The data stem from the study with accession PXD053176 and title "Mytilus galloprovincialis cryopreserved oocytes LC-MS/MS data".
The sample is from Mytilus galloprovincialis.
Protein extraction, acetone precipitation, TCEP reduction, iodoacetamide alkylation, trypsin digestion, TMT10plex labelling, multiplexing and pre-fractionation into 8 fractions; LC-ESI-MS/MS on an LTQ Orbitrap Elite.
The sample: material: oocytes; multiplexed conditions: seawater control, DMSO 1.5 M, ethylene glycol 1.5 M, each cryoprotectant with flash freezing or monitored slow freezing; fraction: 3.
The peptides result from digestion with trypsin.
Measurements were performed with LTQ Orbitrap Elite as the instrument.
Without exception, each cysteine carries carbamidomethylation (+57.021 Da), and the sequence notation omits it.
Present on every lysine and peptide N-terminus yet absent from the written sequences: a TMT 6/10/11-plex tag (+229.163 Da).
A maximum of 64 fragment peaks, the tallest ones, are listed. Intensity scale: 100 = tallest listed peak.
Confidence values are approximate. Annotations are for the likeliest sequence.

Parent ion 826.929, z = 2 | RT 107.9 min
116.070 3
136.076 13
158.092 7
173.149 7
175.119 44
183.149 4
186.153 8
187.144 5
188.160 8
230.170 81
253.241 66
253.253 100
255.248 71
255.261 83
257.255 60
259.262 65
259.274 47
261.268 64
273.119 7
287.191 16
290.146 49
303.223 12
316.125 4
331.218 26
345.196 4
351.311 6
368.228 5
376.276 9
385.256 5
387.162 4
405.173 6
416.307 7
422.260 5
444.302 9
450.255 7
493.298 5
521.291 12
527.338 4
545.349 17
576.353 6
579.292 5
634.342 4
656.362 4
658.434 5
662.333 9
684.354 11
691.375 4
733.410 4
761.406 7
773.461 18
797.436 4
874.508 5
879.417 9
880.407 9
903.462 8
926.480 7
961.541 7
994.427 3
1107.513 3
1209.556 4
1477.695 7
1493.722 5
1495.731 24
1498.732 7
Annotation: y1 at 175.119; y2 at 290.146; y3 at 405.173; y8 at 880.407; y11 at 1209.556; b1 at 331.218; b2 at 444.302; b3 at 545.349; b4 at 658.434; b5 at 773.461; b6 at 874.508; b7 at 961.541; y1-NH3 at 158.092; y2-NH3 at 273.119; y3-H2O at 387.162; b3-H2O at 527.338; a1 at 303.223; a2 at 416.307; cleaved tag at 230.170
Rank 1: TITLDTSVSTN[+0.9840]DR (confidence 99%)
Mods: deamidation on N11; Theoretical neutral mass: 1651.8467 Da; Explained intensity: 28%; Bond coverage: 10 of 12; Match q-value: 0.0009; Observed mass: 1651.843 Da; Order not shown by the fragments: V8-T10